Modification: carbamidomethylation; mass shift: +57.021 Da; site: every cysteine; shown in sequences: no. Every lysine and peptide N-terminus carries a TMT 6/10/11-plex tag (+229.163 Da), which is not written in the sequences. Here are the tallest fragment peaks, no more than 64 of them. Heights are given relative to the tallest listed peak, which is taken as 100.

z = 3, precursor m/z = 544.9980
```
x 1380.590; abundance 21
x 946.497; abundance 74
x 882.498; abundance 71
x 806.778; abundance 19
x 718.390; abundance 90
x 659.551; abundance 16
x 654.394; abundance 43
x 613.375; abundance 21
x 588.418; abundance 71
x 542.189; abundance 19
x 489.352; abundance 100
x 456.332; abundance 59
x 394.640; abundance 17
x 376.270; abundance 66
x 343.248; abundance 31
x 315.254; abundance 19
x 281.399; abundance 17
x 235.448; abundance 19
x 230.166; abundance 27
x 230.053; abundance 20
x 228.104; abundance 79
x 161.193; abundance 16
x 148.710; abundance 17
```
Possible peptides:
* ILM(ox)DLDVVLK	very high, 99%
Mods: oxidation on M3 | Chemical formula: C69[13C]8H135N13[15N]2O20S | Bond coverage: 7 of 9 | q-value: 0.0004 | From protein: Dual specificity mitogen-activated protein kinase kinase 7 (Map2k7, Q8CE90) | Order taken from the database: M3-D4, L5-D6
Ions assigned: cleaved tag at 230.166 | a1 at 315.254 | b1 at 343.248 | y1 at 376.270 | b2 at 456.332 | y2 at 489.352 | y3 at 588.418 | b4-CH4SO at 654.394 | b4 at 718.390 | b6-CH4SO at 882.498 | b6 at 946.497

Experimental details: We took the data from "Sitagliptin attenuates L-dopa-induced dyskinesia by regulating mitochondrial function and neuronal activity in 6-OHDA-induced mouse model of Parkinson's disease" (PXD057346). Organism: Mus musculus. The sample: run type: fraction series; material: striatum; mixed conditions: vehicle + L-dopa and sitagliptin + L-dopa; fraction: fraction 11. Peptides were generated by digestion with trypsin. The spectra come from Orbitrap Exploris 240, and fragmentation was by HCD.